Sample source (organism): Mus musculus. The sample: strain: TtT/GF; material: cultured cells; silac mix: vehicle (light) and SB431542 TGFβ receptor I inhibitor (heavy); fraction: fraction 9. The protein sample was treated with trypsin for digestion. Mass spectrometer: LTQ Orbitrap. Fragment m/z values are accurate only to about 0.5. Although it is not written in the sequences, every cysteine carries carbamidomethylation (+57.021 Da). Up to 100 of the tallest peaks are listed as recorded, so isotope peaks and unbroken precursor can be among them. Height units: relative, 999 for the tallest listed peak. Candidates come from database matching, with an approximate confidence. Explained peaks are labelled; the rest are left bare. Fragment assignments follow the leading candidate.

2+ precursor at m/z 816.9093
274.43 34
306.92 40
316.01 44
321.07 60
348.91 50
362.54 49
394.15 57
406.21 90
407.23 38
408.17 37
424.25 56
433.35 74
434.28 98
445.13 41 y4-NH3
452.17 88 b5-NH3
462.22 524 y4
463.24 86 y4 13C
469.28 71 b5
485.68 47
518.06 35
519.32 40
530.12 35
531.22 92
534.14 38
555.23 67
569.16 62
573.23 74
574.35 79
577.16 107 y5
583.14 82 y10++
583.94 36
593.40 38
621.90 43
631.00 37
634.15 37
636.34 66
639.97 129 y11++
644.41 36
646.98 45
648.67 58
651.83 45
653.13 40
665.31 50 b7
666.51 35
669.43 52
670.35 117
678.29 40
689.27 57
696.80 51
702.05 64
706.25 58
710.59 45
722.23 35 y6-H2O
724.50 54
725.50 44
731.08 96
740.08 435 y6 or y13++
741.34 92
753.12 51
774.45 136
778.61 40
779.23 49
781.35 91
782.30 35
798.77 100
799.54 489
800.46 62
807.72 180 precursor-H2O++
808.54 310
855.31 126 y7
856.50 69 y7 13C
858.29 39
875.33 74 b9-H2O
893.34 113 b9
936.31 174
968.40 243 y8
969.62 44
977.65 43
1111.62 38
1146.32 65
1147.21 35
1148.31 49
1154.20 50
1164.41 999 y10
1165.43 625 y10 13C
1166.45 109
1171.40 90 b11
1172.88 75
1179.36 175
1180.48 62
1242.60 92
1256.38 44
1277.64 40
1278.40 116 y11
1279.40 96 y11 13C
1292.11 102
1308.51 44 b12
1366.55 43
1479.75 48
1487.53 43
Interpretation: GPSLNPVLDYDHGSR[+6.0201] (confident, 99%)
PTMs: a heavy SILAC label on R15
Chemical formula: C64[13C]6H107N21O24
Bond coverage: 8 of 14
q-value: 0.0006
Measured neutral mass: 1631.804 Da